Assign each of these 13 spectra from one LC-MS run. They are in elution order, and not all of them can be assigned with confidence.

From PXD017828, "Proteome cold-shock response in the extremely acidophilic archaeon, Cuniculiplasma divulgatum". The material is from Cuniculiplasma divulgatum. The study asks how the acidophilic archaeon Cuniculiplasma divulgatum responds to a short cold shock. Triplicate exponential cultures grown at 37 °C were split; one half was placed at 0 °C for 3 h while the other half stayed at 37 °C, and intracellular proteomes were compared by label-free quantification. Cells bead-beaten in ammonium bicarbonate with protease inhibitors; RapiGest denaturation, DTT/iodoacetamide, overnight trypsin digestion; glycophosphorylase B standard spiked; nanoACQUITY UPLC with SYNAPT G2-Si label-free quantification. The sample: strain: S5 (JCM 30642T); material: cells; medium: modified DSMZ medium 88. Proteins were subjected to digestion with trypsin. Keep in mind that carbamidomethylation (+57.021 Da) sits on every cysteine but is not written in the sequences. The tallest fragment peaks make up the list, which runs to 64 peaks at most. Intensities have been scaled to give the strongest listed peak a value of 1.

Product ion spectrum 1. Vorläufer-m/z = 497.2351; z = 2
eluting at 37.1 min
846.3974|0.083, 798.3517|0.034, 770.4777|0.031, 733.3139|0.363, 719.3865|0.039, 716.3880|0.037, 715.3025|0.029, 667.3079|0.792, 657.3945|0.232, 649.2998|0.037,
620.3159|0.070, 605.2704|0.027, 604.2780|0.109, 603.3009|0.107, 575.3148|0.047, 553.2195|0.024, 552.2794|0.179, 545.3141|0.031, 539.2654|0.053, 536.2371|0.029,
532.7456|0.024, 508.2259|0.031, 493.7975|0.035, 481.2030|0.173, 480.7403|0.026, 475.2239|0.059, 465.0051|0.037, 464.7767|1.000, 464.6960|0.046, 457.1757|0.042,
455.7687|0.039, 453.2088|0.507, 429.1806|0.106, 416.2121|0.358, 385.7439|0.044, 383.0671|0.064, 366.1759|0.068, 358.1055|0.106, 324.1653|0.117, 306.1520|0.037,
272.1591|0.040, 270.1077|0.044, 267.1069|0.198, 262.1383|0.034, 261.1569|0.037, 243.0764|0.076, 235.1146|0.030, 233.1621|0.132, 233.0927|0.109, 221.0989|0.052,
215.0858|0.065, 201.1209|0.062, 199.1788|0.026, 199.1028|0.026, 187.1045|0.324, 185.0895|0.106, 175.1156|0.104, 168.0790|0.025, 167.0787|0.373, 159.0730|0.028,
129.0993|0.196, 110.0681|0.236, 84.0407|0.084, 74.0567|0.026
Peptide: FLEEGNER 0.90
Peak identities: y1 (175.12); a2 (233.16); b2 (261.16); y4 (475.22); y5 (604.28); y6-H2O (715.30); y6 (733.31); y7 (846.40)

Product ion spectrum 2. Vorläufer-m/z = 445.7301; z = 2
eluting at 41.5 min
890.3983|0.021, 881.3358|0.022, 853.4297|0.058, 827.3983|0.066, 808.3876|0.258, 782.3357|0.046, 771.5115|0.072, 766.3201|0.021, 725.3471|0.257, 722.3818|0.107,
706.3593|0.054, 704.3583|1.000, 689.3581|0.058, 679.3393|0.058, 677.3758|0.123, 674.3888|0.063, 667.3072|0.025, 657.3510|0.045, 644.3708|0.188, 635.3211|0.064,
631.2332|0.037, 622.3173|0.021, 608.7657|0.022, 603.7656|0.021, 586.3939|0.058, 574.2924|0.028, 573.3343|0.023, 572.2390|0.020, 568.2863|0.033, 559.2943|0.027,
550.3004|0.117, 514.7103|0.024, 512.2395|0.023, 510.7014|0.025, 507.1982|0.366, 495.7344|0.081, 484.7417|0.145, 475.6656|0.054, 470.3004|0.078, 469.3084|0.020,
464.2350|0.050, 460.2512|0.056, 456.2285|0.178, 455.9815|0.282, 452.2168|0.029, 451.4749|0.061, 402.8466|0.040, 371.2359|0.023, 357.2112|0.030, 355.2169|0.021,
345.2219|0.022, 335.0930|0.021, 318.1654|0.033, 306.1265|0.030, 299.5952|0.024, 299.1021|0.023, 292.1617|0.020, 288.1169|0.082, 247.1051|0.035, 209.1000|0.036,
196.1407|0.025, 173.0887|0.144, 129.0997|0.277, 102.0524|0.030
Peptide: DTTIDIGR 0.90
Peak identities: y3 (345.22); y4 (460.25); y5 (573.33); y6-NH3 (657.35); y6 (674.39)

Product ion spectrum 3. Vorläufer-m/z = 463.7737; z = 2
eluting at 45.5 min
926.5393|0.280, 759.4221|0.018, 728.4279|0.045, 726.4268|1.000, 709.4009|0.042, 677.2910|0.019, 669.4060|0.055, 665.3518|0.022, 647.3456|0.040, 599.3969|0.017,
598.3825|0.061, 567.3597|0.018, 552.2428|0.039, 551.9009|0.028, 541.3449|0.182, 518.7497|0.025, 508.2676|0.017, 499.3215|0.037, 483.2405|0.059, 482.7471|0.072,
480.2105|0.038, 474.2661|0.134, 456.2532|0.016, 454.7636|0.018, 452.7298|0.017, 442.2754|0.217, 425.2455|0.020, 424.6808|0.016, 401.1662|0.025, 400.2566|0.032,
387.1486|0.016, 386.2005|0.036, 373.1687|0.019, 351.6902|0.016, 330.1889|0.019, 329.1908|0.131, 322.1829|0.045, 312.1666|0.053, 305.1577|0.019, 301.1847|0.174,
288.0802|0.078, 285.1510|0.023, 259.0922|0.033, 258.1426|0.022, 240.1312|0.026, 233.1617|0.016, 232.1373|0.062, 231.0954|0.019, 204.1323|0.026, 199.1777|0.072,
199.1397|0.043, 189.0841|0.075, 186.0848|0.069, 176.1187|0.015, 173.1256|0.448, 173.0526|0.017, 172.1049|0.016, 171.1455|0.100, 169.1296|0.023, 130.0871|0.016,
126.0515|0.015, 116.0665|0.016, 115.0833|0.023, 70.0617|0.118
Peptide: SLGQVLGPR 0.99
Peak identities: a2 (173.13); internal GQ (186.08); b3-H2O (240.13); b3 (258.14); y3-NH3 (312.17); y3 (329.19); b4 (386.20); y4-NH3 (425.25); y4 (442.28); p-H2O 2+ (454.76); y5 (541.34); y6 (669.41); y7-NH3 (709.40); y7 (726.43); p (926.54)

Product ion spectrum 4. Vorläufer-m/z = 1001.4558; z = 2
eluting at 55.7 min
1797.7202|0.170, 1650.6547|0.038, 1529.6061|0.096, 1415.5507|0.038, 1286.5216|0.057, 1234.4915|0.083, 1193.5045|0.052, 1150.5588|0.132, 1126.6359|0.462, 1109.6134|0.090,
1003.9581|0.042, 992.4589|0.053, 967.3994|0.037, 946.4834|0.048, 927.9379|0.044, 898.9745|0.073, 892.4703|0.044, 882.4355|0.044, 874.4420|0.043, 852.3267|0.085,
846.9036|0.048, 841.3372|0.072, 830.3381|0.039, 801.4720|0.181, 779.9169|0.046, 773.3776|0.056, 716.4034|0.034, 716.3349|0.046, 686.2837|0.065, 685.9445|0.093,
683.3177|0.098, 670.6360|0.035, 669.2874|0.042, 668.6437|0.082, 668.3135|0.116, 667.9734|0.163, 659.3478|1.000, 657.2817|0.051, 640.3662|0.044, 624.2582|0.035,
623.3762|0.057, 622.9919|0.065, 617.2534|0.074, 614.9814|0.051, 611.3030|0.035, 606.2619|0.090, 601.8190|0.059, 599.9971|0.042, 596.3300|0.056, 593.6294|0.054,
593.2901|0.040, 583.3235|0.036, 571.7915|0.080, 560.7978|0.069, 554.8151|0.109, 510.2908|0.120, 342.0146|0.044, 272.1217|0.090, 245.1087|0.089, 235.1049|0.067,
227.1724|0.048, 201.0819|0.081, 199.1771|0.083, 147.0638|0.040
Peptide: LLFVNESTQEGDESDYR 0.90
Peak identities: y5 (669.29); b6 (716.40); y7 (841.34); p-H2O 2+ (992.46); y11 (1286.52); y12 (1415.55); y13 (1529.61)

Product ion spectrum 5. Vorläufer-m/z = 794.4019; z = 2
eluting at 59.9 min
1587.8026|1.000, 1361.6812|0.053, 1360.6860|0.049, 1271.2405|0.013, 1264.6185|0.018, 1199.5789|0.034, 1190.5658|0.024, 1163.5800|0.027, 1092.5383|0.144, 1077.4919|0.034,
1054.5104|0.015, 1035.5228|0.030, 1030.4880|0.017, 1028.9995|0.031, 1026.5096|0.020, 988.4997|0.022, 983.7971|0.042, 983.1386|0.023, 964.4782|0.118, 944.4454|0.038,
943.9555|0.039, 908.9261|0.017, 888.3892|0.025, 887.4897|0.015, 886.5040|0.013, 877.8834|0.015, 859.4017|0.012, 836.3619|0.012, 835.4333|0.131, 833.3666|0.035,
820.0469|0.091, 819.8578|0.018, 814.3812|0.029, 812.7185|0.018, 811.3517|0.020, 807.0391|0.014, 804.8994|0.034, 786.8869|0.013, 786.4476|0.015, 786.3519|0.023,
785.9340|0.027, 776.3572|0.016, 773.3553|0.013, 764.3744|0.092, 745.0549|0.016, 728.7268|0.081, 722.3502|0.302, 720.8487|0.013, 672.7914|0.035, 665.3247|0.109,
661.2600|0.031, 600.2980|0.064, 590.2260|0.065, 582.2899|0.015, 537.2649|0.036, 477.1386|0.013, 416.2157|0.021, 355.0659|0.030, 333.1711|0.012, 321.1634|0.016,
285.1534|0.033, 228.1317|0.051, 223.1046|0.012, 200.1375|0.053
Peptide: NIGLIDNTFPSPDGK 0.90
Peak identities: a2 (200.14); b2 (228.13); b3 (285.15); y4 (416.22); y6-H2O (582.29); y6 (600.30); y9-H2O (944.45); b9 (988.50); y10 (1077.49); y11 (1190.57); y13 (1360.69); y13 isotope (1361.68); p (1587.80)

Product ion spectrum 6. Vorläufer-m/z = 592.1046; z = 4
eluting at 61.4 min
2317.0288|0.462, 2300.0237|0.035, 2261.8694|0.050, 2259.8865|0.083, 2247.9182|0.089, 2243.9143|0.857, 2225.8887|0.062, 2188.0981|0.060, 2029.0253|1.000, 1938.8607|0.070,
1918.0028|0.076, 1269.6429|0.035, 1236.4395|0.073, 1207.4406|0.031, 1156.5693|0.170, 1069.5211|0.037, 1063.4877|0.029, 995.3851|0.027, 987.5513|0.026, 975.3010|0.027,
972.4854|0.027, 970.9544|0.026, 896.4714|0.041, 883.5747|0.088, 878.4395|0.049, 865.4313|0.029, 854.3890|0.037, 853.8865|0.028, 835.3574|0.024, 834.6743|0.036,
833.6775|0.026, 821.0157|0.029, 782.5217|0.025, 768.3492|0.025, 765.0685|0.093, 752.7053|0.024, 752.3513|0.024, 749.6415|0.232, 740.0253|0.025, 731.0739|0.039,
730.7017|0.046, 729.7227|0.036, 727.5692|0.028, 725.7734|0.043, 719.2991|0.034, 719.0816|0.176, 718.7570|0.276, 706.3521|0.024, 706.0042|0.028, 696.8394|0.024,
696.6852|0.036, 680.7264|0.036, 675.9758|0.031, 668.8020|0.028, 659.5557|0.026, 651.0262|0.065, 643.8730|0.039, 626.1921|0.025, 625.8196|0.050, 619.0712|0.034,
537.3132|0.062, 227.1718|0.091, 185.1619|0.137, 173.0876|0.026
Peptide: IVIARPPFSSTAEITAVRPVIK 0.60
Peak identities: a2 (185.16); y19 3+ (680.73); y7 (782.52); y8 (883.57)

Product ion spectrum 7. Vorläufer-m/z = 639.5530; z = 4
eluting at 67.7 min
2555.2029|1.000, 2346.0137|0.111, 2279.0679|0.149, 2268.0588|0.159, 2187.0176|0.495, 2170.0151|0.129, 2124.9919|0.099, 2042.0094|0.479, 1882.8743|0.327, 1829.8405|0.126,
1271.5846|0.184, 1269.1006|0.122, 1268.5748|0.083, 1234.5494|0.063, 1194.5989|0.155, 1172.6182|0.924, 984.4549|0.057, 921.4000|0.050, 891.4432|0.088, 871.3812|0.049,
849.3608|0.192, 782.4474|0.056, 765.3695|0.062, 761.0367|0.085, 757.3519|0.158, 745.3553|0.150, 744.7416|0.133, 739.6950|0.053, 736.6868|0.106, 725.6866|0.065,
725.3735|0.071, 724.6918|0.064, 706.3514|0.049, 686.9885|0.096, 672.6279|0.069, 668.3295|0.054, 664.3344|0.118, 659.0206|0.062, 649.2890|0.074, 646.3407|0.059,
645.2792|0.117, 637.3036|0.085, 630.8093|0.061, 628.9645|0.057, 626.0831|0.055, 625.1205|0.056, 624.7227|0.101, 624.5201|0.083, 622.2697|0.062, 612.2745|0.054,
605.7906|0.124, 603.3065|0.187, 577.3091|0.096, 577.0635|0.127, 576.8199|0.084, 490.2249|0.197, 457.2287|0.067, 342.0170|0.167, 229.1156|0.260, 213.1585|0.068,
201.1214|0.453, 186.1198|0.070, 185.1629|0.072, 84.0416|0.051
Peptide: EVMAEIPDIHWDDIGGMEDVKR 0.90
Peak identities: a2 (201.12); b2 (229.12); y5 (646.34); y8 (891.44); y11 (1234.55); y16 (1882.87); y18 (2124.99)

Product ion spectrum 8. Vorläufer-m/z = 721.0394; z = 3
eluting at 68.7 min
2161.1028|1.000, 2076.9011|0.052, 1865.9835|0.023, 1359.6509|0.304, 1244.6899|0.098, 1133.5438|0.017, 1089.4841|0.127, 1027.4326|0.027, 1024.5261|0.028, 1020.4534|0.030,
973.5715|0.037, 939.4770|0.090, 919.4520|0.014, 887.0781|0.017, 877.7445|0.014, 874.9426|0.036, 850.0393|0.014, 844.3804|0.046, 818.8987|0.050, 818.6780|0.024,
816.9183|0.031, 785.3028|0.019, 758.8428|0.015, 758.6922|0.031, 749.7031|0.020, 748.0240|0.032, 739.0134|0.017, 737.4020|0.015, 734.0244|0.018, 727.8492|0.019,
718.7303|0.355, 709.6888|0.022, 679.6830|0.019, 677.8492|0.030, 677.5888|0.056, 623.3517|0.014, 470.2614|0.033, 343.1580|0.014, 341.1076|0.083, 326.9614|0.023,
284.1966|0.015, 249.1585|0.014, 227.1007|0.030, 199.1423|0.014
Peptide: LGIELYIPEITENDEKER 0.90
Peak identities: b3 (284.20); y12-H2O 2+ (727.85); y14 2+ (874.94); y15 2+ (939.48); y8 (1020.45); y17 2+ (1024.53); y9 (1133.54); y11 (1359.65); p (2161.10)

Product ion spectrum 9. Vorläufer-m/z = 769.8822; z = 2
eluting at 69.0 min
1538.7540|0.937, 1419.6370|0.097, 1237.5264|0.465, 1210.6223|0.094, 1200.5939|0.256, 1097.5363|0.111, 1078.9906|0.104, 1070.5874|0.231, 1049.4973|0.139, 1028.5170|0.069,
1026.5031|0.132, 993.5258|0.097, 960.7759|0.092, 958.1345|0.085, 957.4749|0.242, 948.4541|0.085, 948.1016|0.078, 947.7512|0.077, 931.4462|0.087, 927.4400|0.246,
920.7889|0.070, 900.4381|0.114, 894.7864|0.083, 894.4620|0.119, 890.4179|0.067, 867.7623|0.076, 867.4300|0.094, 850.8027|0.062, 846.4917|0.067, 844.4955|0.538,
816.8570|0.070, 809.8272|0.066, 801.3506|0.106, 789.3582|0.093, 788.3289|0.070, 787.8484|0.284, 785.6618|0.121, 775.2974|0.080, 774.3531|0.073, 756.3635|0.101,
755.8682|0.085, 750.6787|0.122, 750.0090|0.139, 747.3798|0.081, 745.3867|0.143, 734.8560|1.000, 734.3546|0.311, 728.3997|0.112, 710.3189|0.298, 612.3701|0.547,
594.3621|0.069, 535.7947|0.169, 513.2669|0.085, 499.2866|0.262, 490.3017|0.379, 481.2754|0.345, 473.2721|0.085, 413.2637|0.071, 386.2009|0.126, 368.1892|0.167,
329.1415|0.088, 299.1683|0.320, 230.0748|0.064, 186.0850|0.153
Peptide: DNVLAVTFGEFGNR 0.90
Peak identities: b2 (230.07); b3 (329.14); b5 (513.27); b9-NH3 (900.44); y8 (927.44); y9 (1026.50); b10-H2O (1028.52); y10 (1097.54); y11 (1210.62); p (1538.75)

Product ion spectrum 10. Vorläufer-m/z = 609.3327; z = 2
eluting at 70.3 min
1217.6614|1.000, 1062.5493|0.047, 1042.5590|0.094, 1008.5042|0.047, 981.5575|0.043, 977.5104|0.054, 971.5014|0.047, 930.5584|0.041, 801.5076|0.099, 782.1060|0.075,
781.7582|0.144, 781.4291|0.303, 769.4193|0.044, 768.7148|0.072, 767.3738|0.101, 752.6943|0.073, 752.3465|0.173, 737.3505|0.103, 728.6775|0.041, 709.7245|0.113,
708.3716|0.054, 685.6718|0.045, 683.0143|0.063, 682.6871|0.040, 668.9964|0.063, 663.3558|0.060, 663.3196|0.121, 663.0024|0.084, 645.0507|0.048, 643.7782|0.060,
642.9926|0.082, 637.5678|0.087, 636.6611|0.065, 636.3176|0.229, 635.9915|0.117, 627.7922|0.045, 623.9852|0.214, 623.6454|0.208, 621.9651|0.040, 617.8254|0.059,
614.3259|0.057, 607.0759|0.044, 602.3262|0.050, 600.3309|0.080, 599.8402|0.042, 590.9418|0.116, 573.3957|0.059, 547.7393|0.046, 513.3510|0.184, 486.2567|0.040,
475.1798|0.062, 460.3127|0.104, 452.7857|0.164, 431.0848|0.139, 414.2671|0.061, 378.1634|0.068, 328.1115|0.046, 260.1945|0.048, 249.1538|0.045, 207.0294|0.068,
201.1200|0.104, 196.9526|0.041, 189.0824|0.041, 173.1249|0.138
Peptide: ESAEDLLSLIK 0.90
Peak identities: y2 (260.19); y4 (460.31); y5 (573.40); p-H2O 2+ (600.33); y7 (801.51); y8 (930.56); p (1217.66)

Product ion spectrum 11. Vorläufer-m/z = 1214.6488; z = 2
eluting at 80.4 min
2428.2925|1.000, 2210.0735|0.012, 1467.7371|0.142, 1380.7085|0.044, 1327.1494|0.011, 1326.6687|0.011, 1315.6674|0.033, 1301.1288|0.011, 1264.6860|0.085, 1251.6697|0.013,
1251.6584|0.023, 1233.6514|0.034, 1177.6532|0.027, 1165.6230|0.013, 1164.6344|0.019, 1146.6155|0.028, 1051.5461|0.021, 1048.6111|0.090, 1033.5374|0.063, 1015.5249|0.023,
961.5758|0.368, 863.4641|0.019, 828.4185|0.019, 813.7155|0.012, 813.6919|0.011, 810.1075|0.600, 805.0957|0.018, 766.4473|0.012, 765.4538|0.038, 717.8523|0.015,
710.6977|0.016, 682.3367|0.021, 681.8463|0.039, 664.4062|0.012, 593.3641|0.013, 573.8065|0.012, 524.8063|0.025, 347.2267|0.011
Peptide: VDLVDHIASTISESPVTAFVSIK 0.90
Peak identities: y3 (347.23); b11-H2O 2+ (573.81); y5 (593.36); y6 (664.41); b13-H2O 2+ (681.85); y7 (765.45); b8 (863.46); y9 (961.58); b10-H2O (1033.54); y10 (1048.61); b10 (1051.55); b11-H2O (1146.62); b11 (1164.63); y11 (1177.65); b12-H2O (1233.65); b12 (1251.66); y12 (1264.69); b13 (1380.71); b14 (1467.74); p (2428.29)

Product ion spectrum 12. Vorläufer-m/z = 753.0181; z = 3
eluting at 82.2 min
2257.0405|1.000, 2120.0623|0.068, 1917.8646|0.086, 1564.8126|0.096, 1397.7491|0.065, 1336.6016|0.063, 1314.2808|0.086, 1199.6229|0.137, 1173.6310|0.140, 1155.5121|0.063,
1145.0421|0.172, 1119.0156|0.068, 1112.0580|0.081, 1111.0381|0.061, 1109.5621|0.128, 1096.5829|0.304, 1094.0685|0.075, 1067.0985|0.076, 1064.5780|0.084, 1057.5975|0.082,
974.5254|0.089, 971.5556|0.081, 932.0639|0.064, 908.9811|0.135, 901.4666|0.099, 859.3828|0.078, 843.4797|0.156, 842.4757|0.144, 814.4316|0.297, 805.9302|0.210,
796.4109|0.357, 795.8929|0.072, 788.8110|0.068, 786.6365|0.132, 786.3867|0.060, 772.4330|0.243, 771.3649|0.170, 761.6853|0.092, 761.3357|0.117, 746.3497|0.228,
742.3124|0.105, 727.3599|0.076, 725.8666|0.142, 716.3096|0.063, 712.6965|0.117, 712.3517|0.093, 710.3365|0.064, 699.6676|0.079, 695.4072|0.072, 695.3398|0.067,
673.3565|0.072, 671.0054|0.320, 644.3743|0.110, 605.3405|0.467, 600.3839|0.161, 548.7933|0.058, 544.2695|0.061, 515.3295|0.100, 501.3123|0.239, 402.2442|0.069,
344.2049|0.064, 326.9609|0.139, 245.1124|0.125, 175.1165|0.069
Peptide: VDFSIEDFSQDMAQEIINR 0.90
Peak identities: y1 (175.12); y3 (402.24); y4 (515.33); b5-H2O (544.27); y5 (644.37); y6 (772.43); y7 (843.48); y8 (974.53); p (2257.04)

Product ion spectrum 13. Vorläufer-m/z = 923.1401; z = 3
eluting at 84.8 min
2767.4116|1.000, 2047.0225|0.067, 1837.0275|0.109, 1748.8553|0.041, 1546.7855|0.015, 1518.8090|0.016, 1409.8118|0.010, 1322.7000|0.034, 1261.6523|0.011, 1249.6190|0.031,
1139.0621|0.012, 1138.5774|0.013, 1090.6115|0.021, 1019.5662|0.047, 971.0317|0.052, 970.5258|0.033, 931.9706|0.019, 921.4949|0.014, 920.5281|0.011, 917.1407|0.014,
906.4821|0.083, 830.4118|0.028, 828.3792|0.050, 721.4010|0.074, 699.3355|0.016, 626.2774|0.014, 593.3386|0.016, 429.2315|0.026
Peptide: TTPDGNIEPPINPVTMALNAGATFVAR 0.90
Peak identities: y5 (593.34); internal PDGNIE (626.28); b7 (699.34); y7 (721.40); b8 (828.38); y9 (906.48); p-H2O 3+ (917.14); y19 2+ (970.53); y19 2+ isotope (971.03); y10 (1019.57); y11 (1090.61); b12 (1249.62); y13 (1322.70); y15 (1518.81); b15 (1546.79); b17 (1748.86); b20 (2047.02); p (2767.41)